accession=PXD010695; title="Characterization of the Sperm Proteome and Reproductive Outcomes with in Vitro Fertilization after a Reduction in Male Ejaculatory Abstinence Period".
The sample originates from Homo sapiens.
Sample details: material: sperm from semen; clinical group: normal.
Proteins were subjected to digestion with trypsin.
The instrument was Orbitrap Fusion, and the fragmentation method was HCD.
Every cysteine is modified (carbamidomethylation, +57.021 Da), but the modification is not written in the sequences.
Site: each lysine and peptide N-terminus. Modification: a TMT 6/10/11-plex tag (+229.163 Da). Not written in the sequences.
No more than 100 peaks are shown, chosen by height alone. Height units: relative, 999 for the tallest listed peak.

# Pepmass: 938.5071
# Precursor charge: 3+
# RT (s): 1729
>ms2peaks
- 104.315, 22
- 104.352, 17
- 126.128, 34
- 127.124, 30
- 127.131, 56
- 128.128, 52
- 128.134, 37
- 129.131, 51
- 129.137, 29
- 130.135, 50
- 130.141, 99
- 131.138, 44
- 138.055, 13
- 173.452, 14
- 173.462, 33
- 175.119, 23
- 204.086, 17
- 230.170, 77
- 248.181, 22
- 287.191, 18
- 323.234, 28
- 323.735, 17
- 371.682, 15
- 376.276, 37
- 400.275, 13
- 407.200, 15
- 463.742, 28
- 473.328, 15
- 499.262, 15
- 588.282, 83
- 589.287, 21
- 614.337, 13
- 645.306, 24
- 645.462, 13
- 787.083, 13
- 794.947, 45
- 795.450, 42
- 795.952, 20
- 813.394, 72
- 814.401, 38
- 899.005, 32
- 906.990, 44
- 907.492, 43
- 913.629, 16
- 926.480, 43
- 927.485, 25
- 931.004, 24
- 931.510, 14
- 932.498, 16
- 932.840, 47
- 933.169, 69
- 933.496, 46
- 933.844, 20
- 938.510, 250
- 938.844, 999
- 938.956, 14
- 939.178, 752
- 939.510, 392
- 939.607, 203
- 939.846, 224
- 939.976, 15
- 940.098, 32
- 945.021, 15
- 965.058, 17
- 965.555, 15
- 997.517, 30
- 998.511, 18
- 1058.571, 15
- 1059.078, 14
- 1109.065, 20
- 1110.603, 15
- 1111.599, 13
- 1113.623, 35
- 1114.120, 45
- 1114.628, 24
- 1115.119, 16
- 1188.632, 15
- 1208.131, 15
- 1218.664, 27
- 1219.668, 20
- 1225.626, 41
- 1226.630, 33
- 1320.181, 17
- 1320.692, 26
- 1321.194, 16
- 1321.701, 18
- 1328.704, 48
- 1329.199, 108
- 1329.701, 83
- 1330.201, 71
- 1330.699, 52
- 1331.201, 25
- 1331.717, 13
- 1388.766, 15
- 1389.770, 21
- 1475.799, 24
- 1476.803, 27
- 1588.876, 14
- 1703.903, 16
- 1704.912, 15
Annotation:
- 175.119: y1
- 645.462: y3
- 323.234: y3^2+
- 1218.664: y8
- 1388.766: y10
- 1475.799: y11
- 1588.876: y12
- 794.947: y12^2+
- 1703.903: y13
- 1113.623: y19^2+
- 287.191: b1
- 588.282: b4
- 645.306: b5
- 813.394: b7
- 926.480: b8
- 997.517: b9
- 1110.603: b10
- 1225.626: b11
- 932.498: precursor-H2O^3+
- 932.840: precursor-NH3^3+
- 938.510: precursor^3+
- 230.170: tag ion
- 126.128: tag reporter
- 127.124: tag reporter
- 127.131: tag reporter
- 128.128: tag reporter
- 128.134: tag reporter
- 129.131: tag reporter
- 129.137: tag reporter
- 130.135: tag reporter
- 130.141: tag reporter
- 131.138: tag reporter
- 323.735: y3^2+ iso1
- 589.287: b4 iso1
- 795.450: y12^2+ iso1
- 795.952: y12^2+ iso2
- 814.401: b7 iso1
- 927.485: b8 iso1
- 933.169: precursor-NH3^3+ iso1
- 933.496: precursor-NH3^3+ iso2
- 1111.599: b10 iso1
- 1114.120: y19^2+ iso1
- 1114.628: y19^2+ iso2
- 1219.668: y8 iso1
- 1226.630: b11 iso1
- 1389.770: y10 iso1
- 1476.803: y11 iso1
- 1704.912: y13 iso1
Likeliest peptide: GGEDGPAIAIDLSGINETNDLKR
Conf.: very strong
Mods: only the fixed ones; Precursor error: +0.8 ppm; Backbone bonds with an ion: 13 of 22; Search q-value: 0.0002; Source protein: Plastin-1 (PLS1, Q14651); Residues: 312-334; Organism: Homo sapiens; Observed mass: 2812.499 Da